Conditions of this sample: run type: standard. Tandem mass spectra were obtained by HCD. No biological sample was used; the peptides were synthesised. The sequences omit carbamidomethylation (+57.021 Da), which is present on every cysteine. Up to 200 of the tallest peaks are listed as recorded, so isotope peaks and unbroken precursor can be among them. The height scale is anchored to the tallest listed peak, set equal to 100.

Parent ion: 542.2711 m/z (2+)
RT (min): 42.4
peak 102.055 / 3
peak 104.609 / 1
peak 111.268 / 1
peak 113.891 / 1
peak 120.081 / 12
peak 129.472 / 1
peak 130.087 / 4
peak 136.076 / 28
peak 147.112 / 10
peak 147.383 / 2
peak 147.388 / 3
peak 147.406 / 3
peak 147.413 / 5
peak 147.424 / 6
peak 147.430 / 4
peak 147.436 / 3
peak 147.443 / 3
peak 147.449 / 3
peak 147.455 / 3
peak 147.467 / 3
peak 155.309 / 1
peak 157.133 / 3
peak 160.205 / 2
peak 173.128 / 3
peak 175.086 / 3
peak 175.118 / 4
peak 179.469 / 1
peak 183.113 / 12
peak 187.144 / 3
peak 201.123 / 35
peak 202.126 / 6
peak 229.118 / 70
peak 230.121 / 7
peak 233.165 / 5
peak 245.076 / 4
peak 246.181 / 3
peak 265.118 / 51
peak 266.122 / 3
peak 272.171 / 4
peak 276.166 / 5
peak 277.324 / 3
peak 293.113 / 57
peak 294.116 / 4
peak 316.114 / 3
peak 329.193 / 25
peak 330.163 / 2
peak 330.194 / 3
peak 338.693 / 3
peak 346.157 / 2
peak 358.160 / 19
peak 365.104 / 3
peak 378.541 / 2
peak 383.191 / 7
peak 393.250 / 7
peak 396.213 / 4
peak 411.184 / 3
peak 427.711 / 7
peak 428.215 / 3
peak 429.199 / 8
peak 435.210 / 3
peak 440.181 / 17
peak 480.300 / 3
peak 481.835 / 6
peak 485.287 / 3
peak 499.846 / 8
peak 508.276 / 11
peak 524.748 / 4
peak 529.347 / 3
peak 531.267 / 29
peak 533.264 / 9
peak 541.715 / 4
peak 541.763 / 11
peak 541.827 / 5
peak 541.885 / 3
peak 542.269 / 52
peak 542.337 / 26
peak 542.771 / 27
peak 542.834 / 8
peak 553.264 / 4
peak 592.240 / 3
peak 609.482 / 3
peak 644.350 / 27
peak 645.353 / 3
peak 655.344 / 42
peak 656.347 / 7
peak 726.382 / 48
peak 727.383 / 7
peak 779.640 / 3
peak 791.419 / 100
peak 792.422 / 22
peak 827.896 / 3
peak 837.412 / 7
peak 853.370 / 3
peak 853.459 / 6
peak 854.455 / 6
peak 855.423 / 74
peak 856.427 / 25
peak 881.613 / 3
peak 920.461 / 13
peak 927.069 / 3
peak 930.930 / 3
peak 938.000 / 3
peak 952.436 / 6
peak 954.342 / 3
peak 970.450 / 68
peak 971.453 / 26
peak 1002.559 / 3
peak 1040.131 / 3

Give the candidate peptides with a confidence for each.
LDEAFDFVK (confidence 99%)

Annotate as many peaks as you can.
y(1): 147.112
y(2): 246.181
y(3): 393.250
y(4): 508.276
y(5): 655.344
y(6): 726.382
y(7): 855.423
y(8): 970.450
b(2): 229.118
b(3): 358.160
b(4): 429.199
y(1)-NH3: 130.087
y(7)-H2O: 837.412
y(8)-H2O: 952.436
b(4)-H2O: 411.184
a(2): 201.123
a(3): 330.163
prec-H2O^2: 533.264
prec^2: 542.269
internal-DE: 245.076
internal-DEA: 316.114
imm(E): 102.055
imm(F): 120.081
a(2) iso1: 202.126
b(2) iso1: 230.121
prec^2 iso1: 542.771
y(5) iso1: 656.347
y(6) iso1: 727.383
y(7) iso1: 856.427
y(8) iso1: 971.453

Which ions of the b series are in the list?
b2, b3 and b4.

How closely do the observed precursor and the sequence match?
The theoretical m/z is 542.2715, which gives an error of -0.7 ppm.